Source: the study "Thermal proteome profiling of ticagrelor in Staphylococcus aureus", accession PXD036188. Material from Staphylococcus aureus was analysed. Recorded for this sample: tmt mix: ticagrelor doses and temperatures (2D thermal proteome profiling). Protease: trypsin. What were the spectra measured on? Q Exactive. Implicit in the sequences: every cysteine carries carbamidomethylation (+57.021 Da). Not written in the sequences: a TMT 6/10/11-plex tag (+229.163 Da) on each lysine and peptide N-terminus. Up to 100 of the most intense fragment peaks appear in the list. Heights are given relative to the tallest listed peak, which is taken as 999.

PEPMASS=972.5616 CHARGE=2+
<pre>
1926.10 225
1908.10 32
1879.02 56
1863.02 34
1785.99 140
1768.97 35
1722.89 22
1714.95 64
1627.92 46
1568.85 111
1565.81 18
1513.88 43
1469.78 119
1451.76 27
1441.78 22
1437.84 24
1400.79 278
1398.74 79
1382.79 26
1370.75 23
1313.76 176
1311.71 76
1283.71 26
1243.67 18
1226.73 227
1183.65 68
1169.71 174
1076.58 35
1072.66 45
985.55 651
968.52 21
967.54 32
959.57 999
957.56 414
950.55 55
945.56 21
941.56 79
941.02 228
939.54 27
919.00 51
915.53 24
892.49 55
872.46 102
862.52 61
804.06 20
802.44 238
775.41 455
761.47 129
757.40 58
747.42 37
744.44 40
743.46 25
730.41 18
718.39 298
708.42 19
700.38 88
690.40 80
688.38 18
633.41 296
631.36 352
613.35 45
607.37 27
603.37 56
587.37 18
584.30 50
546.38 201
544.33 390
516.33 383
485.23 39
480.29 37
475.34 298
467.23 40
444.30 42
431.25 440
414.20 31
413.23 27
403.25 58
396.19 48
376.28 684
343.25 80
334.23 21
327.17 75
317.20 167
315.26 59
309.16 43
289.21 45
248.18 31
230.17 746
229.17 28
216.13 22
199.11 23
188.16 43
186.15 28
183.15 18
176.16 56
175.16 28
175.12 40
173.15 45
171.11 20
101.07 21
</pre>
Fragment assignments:
376.28 → y1 +K
475.34 → y2 +V
546.38 → y3 +A
633.41 → y4 +S
761.47 → y5 +Q
862.52 → y6 +T
959.57 → y7 +P
480.29 → y7++
1072.66 → y8 +L
1169.71 → y9 +P
1226.73 → y10 +G
1313.76 → y11 +S
1400.79 → y12 +S
1513.88 → y13 +I
1627.92 → y14 +N
317.20 → b1 +S
431.25 → b2 +N
544.33 → b3 +I
631.36 → b4 +S
718.39 → b5 +S
775.41 → b6 +G
872.46 → b7 +P
985.55 → b8 +L
1183.65 → b10 +PT
1311.71 → b11 +Q
1398.74 → b12 +S
1469.78 → b13 +A
1568.85 → b14 +V
743.46 → y5-H2O
744.44 → y5-NH3
941.56 → y7-H2O
1382.79 → y12-H2O
413.23 → b2-H2O
613.35 → b4-H2O
700.38 → b5-H2O
757.40 → b6-H2O
967.54 → b8-H2O
968.52 → b8-NH3
1451.76 → b13-H2O
289.21 → a1
403.25 → a2
516.33 → a3
603.37 → a4
690.40 → a5
747.42 → a6
957.56 → a8
1283.71 → a11
1370.75 → a12
1441.78 → a13
171.11 → int(AV)
199.11 → int(PT)
309.16 → int(PTQ-H2O)
327.17 → int(PTQ)
414.20 → int(PTQS)
485.23 → int(PTQSA)
584.30 → int(PTQSAV)
101.07 → Imm-Q
230.17 → intact tag
First choice: SNISSGPLPTQSAVK
Confidence in the match: 0.99
Alternatives: nothing close
Modifications: only the fixed ones
Bonds covered: 14 of 14
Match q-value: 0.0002